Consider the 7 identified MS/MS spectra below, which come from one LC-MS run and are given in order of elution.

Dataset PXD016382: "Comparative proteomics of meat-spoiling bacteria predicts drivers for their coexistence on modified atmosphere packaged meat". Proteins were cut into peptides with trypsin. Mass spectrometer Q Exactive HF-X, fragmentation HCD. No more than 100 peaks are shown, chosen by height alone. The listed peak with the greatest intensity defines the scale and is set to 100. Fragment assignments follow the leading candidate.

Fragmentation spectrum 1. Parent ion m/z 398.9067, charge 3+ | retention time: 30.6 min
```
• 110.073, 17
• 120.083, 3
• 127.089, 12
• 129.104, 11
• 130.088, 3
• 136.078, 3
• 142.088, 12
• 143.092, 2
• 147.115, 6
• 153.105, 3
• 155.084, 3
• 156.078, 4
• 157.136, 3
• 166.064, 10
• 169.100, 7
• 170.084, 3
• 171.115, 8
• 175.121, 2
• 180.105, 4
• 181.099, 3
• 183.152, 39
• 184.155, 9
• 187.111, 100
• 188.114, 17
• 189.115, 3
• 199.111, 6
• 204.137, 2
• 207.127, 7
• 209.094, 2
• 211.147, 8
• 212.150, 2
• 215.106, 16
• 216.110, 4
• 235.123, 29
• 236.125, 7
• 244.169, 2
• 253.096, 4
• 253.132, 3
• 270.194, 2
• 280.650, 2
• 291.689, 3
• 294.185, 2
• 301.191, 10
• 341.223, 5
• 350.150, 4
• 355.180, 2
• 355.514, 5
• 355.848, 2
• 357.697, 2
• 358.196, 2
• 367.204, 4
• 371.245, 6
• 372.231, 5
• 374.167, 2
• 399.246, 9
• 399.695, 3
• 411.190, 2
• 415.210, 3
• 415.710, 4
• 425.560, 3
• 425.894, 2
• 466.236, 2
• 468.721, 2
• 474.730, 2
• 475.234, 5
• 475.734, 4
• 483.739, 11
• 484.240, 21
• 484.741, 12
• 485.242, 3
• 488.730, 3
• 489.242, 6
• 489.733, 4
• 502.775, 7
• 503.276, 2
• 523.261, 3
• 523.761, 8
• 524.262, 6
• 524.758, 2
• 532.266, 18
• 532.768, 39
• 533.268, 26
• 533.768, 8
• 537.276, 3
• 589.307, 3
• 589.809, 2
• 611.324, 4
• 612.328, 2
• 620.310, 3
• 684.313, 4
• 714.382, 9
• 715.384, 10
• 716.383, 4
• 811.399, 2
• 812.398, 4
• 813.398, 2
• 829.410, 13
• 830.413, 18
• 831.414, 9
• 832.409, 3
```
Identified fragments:
* 147.115 = y1
* 204.137 = y2
* 301.191 = y3
* 372.231 = y4
* 291.689 = y6^2
* 129.104 = y1-H2O
* 130.088 = y1-NH3
* 187.111 = y2-NH3
* 169.100 = b2-NH3
* 188.114 = y2-NH3 13C
* 189.115 = y2-NH3 13C2
Possible sequences:
- GKQIEGPLAPGK, probability 99%
Monoisotopic mass: 1193.6768 Da
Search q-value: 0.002
Residues the ladder does not order: G1-G6, P7-L8

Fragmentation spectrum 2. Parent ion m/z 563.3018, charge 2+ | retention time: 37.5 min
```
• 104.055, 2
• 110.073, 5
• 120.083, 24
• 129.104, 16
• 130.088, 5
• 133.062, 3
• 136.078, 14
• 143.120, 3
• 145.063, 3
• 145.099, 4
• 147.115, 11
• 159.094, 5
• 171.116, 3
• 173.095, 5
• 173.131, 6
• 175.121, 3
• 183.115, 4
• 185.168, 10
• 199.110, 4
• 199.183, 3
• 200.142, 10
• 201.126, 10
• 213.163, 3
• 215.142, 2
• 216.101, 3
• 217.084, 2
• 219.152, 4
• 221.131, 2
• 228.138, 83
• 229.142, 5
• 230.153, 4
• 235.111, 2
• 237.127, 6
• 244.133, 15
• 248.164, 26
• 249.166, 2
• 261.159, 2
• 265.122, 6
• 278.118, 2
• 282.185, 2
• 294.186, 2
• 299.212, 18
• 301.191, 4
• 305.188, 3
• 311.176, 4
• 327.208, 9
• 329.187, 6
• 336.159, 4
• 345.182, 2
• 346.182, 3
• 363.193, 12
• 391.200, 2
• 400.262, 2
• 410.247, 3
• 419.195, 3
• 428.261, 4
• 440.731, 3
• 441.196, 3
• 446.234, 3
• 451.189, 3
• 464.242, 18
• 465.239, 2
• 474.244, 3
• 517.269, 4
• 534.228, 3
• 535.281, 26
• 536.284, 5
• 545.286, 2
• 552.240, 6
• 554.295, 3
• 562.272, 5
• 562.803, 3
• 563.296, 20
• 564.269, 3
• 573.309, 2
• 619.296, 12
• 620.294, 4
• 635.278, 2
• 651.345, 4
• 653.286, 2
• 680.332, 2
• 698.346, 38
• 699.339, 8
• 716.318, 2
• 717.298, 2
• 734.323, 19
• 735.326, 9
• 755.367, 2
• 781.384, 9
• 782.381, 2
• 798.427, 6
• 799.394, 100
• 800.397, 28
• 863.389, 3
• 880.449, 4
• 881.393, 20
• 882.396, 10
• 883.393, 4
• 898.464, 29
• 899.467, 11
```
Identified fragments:
* 147.115 = y1
* 248.164 = y2
* 363.193 = y3
* 464.242 = y4
* 535.281 = y5
* 698.346 = y6
* 799.394 = y7
* 898.464 = y8
* 228.138 = b3
* 327.208 = b4
* 428.261 = b5
* 129.104 = y1-H2O
* 130.088 = y1-NH3
* 230.153 = y2-H2O
* 345.182 = y3-H2O
* 446.234 = y4-H2O
* 517.269 = y5-H2O
* 680.332 = y6-H2O
* 781.384 = y7-H2O
* 391.200 = y7-H2O^2
* 880.449 = y8-H2O
* 440.731 = y8-H2O^2
* 410.247 = b5-H2O
* 573.309 = b6-H2O
* 200.142 = a3
* 299.212 = a4
* 400.262 = a5
* 554.295 = p-H2O^2
* 143.120 = internal GL-CO
* 145.099 = internal AT-CO
* 171.116 = internal GL
* 173.095 = internal AT
* 173.131 = internal VT-CO
* 183.115 = internal VT-H2O
* 185.168 = internal LV-CO
* 201.126 = internal VT
* 213.163 = internal LV
* 217.084 = internal TD
* 235.111 = internal YA
* 237.127 = internal TY-CO
* 265.122 = internal TY
* 336.159 = internal TYA
* 451.189 = internal YATD
* 136.078 = imm. Y
* 229.142 = b3 13C
* 249.166 = y2 13C
* 536.284 = y5 13C
* 782.381 = y7-H2O 13C
* 800.397 = y7 13C
* 899.467 = y8 13C
Possible sequences:
- GGLVTYATDTK, probability 99%
Monoisotopic mass: 1124.5714 Da
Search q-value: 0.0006
Residues the ladder does not order: G1-L3

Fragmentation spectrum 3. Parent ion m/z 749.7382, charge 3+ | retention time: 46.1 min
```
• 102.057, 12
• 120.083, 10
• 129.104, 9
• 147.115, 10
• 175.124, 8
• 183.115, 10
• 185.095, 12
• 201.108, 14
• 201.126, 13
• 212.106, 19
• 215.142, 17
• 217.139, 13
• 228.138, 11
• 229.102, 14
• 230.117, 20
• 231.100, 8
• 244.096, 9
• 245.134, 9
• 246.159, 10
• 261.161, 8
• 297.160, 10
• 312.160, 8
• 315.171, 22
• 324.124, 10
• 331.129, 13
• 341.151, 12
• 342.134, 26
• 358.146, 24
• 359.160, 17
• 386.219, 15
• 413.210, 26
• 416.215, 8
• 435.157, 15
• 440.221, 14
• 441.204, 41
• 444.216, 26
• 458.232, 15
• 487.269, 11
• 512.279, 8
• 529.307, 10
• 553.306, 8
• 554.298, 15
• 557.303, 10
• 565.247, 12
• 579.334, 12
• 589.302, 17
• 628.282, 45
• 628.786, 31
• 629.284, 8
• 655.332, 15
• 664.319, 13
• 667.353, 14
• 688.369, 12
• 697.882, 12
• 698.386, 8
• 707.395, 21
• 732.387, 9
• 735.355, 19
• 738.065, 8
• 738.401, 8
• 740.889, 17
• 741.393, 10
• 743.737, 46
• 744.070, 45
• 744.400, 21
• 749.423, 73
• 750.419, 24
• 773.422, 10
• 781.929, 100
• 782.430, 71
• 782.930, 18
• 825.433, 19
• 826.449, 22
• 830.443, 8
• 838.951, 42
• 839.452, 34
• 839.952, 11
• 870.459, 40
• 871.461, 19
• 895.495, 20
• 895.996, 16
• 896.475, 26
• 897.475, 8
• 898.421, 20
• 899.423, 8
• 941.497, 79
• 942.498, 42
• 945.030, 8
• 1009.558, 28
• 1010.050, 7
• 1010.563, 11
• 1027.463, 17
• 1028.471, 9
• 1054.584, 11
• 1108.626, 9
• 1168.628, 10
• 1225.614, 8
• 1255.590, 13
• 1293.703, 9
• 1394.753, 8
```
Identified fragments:
* 147.115 = y1
* 589.302 = y6
* 688.369 = y7
* 825.433 = y8
* 896.475 = y9
* 1009.558 = y10
* 1108.626 = y11
* 1293.703 = y13
* 1394.753 = y14
* 697.882 = y14^2
* 781.929 = y16^2
* 838.951 = y17^2
* 895.495 = y18^2
* 945.030 = y19^2
* 230.117 = b2
* 359.160 = b3
* 458.232 = b4
* 129.104 = y1-H2O
* 315.171 = y3-H2O
* 773.422 = y16-NH3^2
* 830.443 = y17-NH3^2
* 212.106 = b2-H2O
* 341.151 = b3-H2O
* 342.134 = b3-NH3
* 440.221 = b4-H2O
* 441.204 = b4-NH3
* 553.306 = b5-H2O
* 554.298 = b5-NH3
* 667.353 = b6-H2O
* 743.737 = p-H2O^3
* 228.138 = internal IN
* 231.100 = internal TE
* 102.057 = imm. E
* 698.386 = y14^2 13C
* 744.070 = p-H2O^3 13C
* 744.400 = p-H2O^3 13C2
* 782.430 = y16^2 13C
* 782.930 = y16^2 13C2
* 839.452 = y17^2 13C
* 839.952 = y17^2 13C2
* 895.996 = y18^2 13C
* 897.475 = y9 13C
* 1010.563 = y10 13C
Possible sequences:
- QTEVINPATGQVIAHVANAGEK, probability 99%
Monoisotopic mass: 2246.1655 Da
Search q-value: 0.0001
Residues the ladder does not order: Q1-T2, P7-A8, G10-Q11, A17-E21
Another precursor seems to contribute: ISENIAYQYAVAR/2 at m/z 749.40, with b2 201.126, y2 246.159, b4 444.216, b5 557.303, y5 579.334, y6 707.395, y7 870.459, y8 941.497, y9 1054.584, y10 1168.628

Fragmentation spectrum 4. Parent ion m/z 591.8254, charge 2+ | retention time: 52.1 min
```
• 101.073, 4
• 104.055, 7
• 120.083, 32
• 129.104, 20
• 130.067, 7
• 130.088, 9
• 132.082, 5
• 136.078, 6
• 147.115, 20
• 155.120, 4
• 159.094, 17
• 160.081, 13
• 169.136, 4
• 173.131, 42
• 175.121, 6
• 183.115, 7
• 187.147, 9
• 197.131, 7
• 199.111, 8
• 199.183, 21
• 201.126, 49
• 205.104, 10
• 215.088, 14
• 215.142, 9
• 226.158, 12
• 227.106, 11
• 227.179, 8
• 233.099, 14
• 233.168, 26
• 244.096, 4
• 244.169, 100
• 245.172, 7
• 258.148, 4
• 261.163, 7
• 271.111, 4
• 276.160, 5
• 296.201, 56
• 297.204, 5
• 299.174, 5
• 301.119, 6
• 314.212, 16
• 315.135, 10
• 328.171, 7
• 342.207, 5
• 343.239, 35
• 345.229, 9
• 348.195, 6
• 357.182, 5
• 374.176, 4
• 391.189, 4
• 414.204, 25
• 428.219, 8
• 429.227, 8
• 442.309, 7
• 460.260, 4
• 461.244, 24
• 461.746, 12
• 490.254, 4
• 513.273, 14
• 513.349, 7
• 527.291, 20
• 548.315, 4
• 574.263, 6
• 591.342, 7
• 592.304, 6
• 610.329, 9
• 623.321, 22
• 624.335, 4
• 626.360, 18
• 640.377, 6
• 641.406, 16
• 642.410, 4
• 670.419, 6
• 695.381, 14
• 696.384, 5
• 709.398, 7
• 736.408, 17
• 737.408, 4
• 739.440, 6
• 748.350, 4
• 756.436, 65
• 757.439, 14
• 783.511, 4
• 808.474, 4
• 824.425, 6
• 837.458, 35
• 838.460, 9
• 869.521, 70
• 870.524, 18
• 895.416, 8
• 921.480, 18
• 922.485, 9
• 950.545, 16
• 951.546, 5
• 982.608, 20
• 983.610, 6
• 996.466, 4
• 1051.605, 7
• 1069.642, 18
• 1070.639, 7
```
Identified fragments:
* 175.121 = y1
* 345.229 = y3
* 460.260 = y4
* 623.321 = y5
* 736.408 = y6
* 837.458 = y7
* 950.545 = y8
* 233.099 = b2
* 215.088 = b2-H2O
* 328.171 = b3-H2O
* 205.104 = a2
* 104.055 = imm. M
* 136.078 = imm. Y
* 737.408 = y6 13C
* 838.460 = y7 13C
* 951.546 = y8 13C
Possible sequences:
- MTITIYDVAR, probability 90%
Monoisotopic mass: 1181.6114 Da
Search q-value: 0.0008
Residues the ladder does not order: M1-T2, V8-A9
Another precursor seems to contribute: LSILDQAVVPK/2 at m/z 591.87, with y1 147.115, b2 201.126, y2 244.169, b3 314.212, y3 343.239, y4 442.309, y5 513.349, y6 641.406, y7 756.436, y8 869.521, y9 982.608, y10 1069.642

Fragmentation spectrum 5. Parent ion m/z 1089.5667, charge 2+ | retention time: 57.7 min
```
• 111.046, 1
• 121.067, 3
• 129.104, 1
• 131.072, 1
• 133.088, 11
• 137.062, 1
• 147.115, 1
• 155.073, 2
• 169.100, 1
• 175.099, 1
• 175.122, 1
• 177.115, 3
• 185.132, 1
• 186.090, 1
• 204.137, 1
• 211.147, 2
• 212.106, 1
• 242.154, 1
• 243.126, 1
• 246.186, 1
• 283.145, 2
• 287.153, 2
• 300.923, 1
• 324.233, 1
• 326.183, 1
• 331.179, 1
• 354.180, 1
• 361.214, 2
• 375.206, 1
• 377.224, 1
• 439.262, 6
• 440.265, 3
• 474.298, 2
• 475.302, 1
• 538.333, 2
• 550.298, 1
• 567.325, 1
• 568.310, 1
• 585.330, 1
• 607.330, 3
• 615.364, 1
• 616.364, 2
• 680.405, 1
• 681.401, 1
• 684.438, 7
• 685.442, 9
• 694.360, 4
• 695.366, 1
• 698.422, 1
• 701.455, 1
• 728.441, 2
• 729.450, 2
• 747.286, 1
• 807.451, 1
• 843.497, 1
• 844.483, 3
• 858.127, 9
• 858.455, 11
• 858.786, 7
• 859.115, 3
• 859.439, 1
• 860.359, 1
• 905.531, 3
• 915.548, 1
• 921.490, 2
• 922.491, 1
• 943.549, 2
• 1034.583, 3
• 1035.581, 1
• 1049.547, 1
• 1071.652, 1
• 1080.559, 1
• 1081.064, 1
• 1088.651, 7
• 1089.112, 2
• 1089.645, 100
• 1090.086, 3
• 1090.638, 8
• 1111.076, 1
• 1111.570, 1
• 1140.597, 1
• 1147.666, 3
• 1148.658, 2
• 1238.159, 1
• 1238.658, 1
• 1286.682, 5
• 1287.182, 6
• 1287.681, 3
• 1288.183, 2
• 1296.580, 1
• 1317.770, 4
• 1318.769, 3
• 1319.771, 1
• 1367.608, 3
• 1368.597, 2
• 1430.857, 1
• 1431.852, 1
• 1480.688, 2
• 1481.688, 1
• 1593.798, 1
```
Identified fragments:
* 147.115 = y1
* 204.137 = y2
* 1296.580 = y12
* 1367.608 = y13
* 1480.688 = y14
* 1593.798 = y15
* 242.154 = b2
* 585.330 = b5
* 698.422 = b6
* 129.104 = y1-H2O
* 859.439 = y8-H2O
* 567.325 = b5-H2O
* 568.310 = b5-NH3
* 680.405 = b6-H2O
* 1080.559 = p-H2O^2
* 1081.064 = p-H2O^2 13C
* 1481.688 = y14 13C
Possible sequences:
- QIETLLIAC[Carbamidomethyl]SGDEATQLMGK, probability 90%
Monoisotopic mass: 2177.0708 Da
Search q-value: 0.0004
Residues the ladder does not order: Q1-I2, E3-L5, C9-M18

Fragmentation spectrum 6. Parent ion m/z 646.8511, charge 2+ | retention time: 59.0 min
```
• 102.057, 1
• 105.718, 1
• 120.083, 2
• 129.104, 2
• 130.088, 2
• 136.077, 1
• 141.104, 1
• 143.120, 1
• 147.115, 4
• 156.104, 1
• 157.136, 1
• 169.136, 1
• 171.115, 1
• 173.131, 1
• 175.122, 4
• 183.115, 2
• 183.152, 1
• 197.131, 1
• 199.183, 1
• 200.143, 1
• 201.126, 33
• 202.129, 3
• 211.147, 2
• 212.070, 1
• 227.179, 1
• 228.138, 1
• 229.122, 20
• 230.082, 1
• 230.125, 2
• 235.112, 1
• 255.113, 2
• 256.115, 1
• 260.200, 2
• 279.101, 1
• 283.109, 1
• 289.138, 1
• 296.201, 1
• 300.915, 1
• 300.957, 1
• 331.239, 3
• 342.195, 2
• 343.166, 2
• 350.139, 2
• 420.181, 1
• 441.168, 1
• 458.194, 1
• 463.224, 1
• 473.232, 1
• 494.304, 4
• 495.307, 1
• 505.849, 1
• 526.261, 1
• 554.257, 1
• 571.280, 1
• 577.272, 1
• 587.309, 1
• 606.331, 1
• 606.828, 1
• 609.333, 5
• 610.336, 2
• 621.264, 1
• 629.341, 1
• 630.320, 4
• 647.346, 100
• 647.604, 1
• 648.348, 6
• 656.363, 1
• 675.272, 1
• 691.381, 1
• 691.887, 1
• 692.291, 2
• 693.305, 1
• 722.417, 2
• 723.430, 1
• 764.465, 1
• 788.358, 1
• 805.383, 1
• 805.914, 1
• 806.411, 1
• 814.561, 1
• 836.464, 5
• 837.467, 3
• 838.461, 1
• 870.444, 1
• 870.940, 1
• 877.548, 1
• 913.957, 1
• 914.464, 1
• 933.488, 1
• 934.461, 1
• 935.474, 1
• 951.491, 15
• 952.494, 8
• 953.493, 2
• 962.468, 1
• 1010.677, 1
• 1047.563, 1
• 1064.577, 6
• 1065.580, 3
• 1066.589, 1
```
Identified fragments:
* 147.115 = y1
* 260.200 = y2
* 331.239 = y3
* 494.304 = y4
* 609.333 = y5
* 722.417 = y6
* 836.464 = y7
* 951.491 = y8
* 1064.577 = y9
* 229.122 = b2
* 571.280 = b5
* 962.468 = b8
* 129.104 = y1-H2O
* 130.088 = y1-NH3
* 933.488 = y8-H2O
* 934.461 = y8-NH3
* 554.257 = b5-NH3
* 201.126 = a2
* 199.183 = internal LI-CO
* 200.143 = internal NI-CO
* 227.179 = internal LI
* 228.138 = internal NI
* 230.082 = internal DN
* 235.112 = internal YA
* 279.101 = internal DY
* 343.166 = internal IDN
* 350.139 = internal DYA
* 458.194 = internal DNID
* 463.224 = internal IDYA
* 136.077 = imm. Y
* 202.129 = a2 13C
* 230.125 = b2 13C
* 495.307 = y4 13C
* 610.336 = y5 13C
* 837.467 = y7 13C
* 952.494 = y8 13C
* 953.493 = y8 13C2
* 1065.580 = y9 13C
* 1066.589 = y9 13C2
Possible sequences:
- DLIDNIDYALK, probability 99%
Monoisotopic mass: 1291.6660 Da
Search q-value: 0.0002
Residues the ladder does not order: D1-L2

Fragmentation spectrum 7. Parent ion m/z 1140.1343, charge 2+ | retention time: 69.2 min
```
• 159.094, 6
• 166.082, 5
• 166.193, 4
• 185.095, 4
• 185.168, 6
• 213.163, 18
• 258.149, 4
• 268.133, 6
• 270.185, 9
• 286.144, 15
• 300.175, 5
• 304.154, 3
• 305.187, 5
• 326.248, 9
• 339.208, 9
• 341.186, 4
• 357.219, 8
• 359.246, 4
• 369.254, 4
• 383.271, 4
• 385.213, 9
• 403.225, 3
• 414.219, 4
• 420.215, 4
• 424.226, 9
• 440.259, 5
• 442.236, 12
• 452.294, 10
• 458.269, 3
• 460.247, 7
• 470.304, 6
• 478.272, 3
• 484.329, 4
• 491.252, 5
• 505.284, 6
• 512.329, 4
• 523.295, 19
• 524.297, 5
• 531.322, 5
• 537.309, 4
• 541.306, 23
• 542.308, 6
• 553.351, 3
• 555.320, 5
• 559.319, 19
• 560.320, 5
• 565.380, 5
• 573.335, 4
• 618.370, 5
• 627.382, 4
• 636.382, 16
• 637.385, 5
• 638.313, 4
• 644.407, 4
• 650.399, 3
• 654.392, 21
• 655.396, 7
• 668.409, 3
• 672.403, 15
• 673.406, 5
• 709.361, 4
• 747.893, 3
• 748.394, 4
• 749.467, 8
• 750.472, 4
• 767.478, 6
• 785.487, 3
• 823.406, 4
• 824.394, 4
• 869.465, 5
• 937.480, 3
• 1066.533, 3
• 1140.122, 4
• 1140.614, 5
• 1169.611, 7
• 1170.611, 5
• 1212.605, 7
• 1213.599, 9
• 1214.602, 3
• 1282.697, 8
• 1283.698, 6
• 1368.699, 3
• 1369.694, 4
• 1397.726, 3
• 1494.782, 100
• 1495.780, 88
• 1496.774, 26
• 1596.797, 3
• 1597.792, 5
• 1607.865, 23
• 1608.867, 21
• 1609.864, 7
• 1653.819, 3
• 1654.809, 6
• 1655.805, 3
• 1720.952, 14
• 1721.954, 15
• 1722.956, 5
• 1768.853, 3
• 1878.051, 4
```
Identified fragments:
* 359.246 = y3
* 869.465 = y7
* 1169.611 = y10
* 1282.697 = y11
* 1397.726 = y12
* 1494.782 = y13
* 747.893 = y13^2
* 1607.865 = y14
* 1720.952 = y15
* 304.154 = b3
* 403.225 = b4
* 460.247 = b5
* 559.319 = b6
* 672.403 = b7
* 785.487 = b8
* 185.095 = b2-H2O
* 286.144 = b3-H2O
* 385.213 = b4-H2O
* 442.236 = b5-H2O
* 541.306 = b6-H2O
* 654.392 = b7-H2O
* 767.478 = b8-H2O
* 531.322 = a6
* 644.407 = a7
* 185.168 = internal VI-CO
* 213.163 = internal VI
* 258.149 = internal TVG
* 270.185 = internal GVI
* 326.248 = internal VII
* 357.219 = internal TVGV
* 369.254 = internal VGVI
* 383.271 = internal GVII
* 542.308 = b6-H2O 13C
* 560.320 = b6 13C
* 655.396 = b7-H2O 13C
* 673.406 = b7 13C
* 748.394 = y13^2 13C
* 1170.611 = y10 13C
* 1283.698 = y11 13C
* 1495.780 = y13 13C
* 1496.774 = y13 13C2
* 1608.867 = y14 13C
* 1609.864 = y14 13C2
* 1721.954 = y15 13C
* 1722.956 = y15 13C2
Possible sequences:
- TTTVGVIIPDISNVFYAELAR, probability 99%
Monoisotopic mass: 2278.2209 Da
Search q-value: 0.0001
Residues the ladder does not order: S12-V14, F15-E18, L19-R21